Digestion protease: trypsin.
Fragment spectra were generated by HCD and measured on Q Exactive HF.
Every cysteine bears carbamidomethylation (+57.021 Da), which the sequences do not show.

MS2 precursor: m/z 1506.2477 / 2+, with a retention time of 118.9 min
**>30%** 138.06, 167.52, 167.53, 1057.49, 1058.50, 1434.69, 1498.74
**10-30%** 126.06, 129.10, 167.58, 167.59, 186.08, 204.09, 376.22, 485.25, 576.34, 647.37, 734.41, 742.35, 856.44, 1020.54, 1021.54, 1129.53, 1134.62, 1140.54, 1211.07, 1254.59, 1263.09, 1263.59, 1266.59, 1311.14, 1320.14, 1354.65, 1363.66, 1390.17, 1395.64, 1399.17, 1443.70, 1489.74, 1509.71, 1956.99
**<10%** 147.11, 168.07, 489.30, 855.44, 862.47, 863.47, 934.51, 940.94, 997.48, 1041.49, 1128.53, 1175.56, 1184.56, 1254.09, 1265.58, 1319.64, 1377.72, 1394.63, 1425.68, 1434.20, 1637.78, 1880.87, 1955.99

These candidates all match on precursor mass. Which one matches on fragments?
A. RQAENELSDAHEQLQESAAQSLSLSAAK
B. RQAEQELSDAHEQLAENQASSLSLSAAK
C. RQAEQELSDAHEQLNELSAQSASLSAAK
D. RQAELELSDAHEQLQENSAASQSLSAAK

C fits best.

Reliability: very high
Explained peaks:
| m/z | ion |
|---|---|
| 147.11 | y_1 |
| 376.22 | y_4 |
| 489.30 | y_5 |
| 576.34 | y_6 |
| 647.37 | y_7 |
| 734.41 | y_8 |
| 862.47 | y_9 |
| 1020.54 | y_11 |
| 485.25 | b_4 |
| 742.35 | b_6 |
| 855.44 | b_7 |
| 1057.49 | b_9 |
| 1128.53 | b_10 |
| 1265.58 | b_11 |
| 1394.63 | b_12 |
| 129.10 | y_1-18 |
| 1319.64 | y_25-18^2+ |
| 1320.14 | y_25-17^2+ |